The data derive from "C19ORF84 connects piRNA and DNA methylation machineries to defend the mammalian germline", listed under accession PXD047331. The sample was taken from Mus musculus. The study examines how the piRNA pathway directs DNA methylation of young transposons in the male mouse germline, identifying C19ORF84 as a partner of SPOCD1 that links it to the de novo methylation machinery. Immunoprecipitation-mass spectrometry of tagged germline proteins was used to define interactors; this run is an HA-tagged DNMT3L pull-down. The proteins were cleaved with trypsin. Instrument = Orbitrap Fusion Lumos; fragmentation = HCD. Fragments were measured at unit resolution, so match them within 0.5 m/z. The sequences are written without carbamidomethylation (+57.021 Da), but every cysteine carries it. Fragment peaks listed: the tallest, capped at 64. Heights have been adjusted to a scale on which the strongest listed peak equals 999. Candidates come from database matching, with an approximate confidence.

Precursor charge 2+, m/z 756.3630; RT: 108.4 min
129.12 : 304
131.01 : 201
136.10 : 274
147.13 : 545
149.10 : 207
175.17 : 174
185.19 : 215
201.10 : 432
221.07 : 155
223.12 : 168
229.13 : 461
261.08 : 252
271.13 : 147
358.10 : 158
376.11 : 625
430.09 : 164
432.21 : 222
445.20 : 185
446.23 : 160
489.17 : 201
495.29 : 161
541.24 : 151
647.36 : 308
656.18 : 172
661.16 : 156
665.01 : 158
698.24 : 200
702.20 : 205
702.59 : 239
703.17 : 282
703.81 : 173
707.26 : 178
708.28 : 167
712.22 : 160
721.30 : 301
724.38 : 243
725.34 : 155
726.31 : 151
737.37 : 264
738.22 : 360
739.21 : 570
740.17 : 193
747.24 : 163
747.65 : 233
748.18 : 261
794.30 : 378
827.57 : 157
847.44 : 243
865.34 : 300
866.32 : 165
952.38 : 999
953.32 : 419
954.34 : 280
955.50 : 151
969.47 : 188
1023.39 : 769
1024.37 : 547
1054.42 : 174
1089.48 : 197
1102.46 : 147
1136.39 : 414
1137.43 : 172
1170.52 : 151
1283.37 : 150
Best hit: DIFLASASCDGTVR (prob. 0.99)
PTMs: only the fixed ones
Formula: C63H102N18O23S
Calculated monoisotopic mass: 1510.7086 Da
Precursor error: +1.9 ppm
Bonds covered: 9 of 13
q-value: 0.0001
Observed mass: 1510.711 Da
Order taken from the database: D1-I2, C9-D10, G11-V13
Interpreted peaks:
129.12 : 304 (none)
131.01 : 201 (none)
136.10 : 274 (none)
147.13 : 545 (none)
149.10 : 207 (none)
175.17 : 174 (y1)
185.19 : 215 (none)
201.10 : 432 (a2)
221.07 : 155 (none)
223.12 : 168 (none)
229.13 : 461 (b2)
261.08 : 252 (none)
271.13 : 147 (none)
358.10 : 158 (b3-H2O)
376.11 : 625 (b3)
430.09 : 164 (none)
432.21 : 222 (y4)
445.20 : 185 (none)
446.23 : 160 (none)
489.17 : 201 (b4)
495.29 : 161 (none)
541.24 : 151 (none)
647.36 : 308 (b6)
656.18 : 172 (none)
661.16 : 156 (none)
665.01 : 158 (none)
698.24 : 200 (none)
702.20 : 205 (none)
702.59 : 239 (none)
703.17 : 282 (none)
703.81 : 173 (none)
707.26 : 178 (y6)
708.28 : 167 (none)
712.22 : 160 (none)
721.30 : 301 (none)
724.38 : 243 (none)
725.34 : 155 (none)
726.31 : 151 (none)
737.37 : 264 (none)
738.22 : 360 (none)
739.21 : 570 (none)
740.17 : 193 (none)
747.24 : 163 (precursor-H2O^2+)
747.65 : 233 (none)
748.18 : 261 (none)
794.30 : 378 (y7)
827.57 : 157 (none)
847.44 : 243 (none)
865.34 : 300 (y8)
866.32 : 165 (y8 13C)
952.38 : 999 (y9)
953.32 : 419 (y9 13C)
954.34 : 280 (none)
955.50 : 151 (none)
969.47 : 188 (none)
1023.39 : 769 (y10)
1024.37 : 547 (y10 13C)
1054.42 : 174 (none)
1089.48 : 197 (none)
1102.46 : 147 (none)
1136.39 : 414 (y11)
1137.43 : 172 (none)
1170.52 : 151 (none)
1283.37 : 150 (none)